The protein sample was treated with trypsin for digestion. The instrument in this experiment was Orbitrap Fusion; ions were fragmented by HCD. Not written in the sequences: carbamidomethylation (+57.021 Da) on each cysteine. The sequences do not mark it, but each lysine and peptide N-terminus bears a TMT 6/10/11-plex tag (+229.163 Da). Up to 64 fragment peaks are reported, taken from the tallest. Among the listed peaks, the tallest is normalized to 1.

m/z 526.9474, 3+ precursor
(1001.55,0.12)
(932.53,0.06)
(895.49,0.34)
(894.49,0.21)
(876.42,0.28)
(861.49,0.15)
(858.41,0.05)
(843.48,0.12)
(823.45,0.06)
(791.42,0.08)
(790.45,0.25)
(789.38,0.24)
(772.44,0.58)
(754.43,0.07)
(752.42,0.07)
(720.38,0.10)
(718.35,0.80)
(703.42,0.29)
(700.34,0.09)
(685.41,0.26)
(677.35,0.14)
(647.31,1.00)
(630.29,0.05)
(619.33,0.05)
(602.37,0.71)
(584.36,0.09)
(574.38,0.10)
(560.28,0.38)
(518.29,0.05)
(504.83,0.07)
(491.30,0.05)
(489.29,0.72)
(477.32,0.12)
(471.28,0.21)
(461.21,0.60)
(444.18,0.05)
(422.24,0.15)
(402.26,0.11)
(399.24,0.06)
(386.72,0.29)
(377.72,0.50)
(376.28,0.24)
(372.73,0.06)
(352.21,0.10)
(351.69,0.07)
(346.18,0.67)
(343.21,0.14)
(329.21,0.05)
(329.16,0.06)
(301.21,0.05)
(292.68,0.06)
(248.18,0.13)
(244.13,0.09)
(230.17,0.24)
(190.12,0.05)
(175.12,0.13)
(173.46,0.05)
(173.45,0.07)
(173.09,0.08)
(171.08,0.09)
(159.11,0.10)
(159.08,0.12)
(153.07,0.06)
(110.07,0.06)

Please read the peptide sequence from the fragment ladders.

With a charge of 3+, the precursor at m/z 526.9474 amounts to 1577.820 Da as a neutral molecule.

y series, C-terminal end first, starting from the mass of water plus a proton (19.018):
y1 175.12: +156.10 = R
y3 346.18: +171.06 = a gap (could be G + N, in either order)
y4 461.21: +115.03 = D
y5 560.28: +99.07 = V
y6 647.31: +87.03 = S
y7 718.35: +71.04 = A
y8 789.38: +71.03 = A
y9 876.42: +87.04 = S
Step from the final y ion to the whole peptide (MH+): 702.41 = a stretch of undetermined residues

b-ion ladder, read starting at the N-terminus, from a single proton (1.007):
b2 402.26: +401.25 = a gap (could be A + T, after taking off the terminal +229.16, in either order)
b3 489.29: +87.03 = S
b4 602.37: +113.08 = L/I
b5 703.42: +101.05 = T
b6 790.45: +87.03 = S
b7 861.49: +71.04 = A
b8 932.53: +71.04 = A

Putting the steps together: <401.25>SLTSAASVD<171.06>R. This is not a full sequence. Any L could be I.

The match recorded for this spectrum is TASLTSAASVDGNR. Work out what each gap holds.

[+229.1629]-TA accounts for the 401.25 gap (calc. 401.248).
GN accounts for the 171.06 gap (calc. 171.064).
Total: 1577.821 Da calculated, 1577.820 Da from the precursor.

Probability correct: 0.98
Peak labels: internal AS 159.08, y1 175.12, tag ion 230.17, y3-NH3 329.16, y3 346.18, b2 402.26, y4-NH3 444.18, y4 461.21, b3-H2O 471.28, b3 489.29, y5 560.28, a4 574.38, b4-H2O 584.36, b4 602.37, y6-NH3 630.29, y6 647.31, b5-H2O 685.41, y7-H2O 700.34, b5 703.42, y7 718.35, b6-H2O 772.44, y8 789.38, b6 790.45, b7-H2O 843.48, y9-H2O 858.41, b7 861.49, y9 876.42, b8 932.53, b9-H2O 1001.55